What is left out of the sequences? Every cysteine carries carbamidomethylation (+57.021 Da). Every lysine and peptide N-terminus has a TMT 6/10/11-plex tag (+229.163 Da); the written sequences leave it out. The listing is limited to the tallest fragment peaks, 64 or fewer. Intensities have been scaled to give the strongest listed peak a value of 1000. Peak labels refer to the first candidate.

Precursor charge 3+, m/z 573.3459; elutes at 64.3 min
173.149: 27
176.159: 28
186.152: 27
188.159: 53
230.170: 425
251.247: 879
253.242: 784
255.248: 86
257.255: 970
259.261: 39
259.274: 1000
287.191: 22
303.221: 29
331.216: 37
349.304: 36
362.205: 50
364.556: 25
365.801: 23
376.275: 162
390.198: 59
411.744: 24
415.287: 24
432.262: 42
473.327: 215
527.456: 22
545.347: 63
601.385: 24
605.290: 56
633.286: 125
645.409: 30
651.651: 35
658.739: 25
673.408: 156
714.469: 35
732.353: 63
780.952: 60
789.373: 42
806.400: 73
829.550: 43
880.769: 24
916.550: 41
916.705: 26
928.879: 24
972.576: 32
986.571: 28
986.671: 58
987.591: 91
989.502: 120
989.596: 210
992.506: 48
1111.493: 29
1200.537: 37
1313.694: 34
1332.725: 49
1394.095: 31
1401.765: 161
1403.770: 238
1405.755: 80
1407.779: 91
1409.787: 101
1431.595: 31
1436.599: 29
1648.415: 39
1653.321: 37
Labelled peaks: 230.170 = intact tag, 362.205 = a(1), 376.275 = y(1), 390.198 = b(1), 605.290 = a(3), 633.286 = b(3), 732.353 = b(4), 789.373 = b(5), 986.671 = y(5)
Top candidate: CNEVGKPVK
Posterior probability: 0.85
Not ruled out: other (confidence 0.15)
Error: -0.4 ppm
Intensity explained: 14%
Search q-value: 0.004
Protein's organism: Mytilus galloprovincialis

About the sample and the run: Material from Mytilus galloprovincialis was analysed. Mediterranean mussels were exposed for 7 and 28 days to seawater (control), an acetone solvent control, or 10 µg/L of the flame retardant TDCPP, and their gill proteomes were compared. Gill protein pools from the six treatments were labelled with TMT 6-plex, with one pool per treatment in each of three multiplexed experiments. Each experiment was split into eight high-pH reversed-phase fractions. Recorded for this sample: run type: fraction series; material: gills; mixed conditions: control, solvent control (acetone) and TDCPP 10 µg/L at 7 and 28 days; extract: high pH reversed-phase peptide fraction; fraction: fraction 6. Protein cleavage by trypsin. The peptides were measured on LTQ Orbitrap Elite.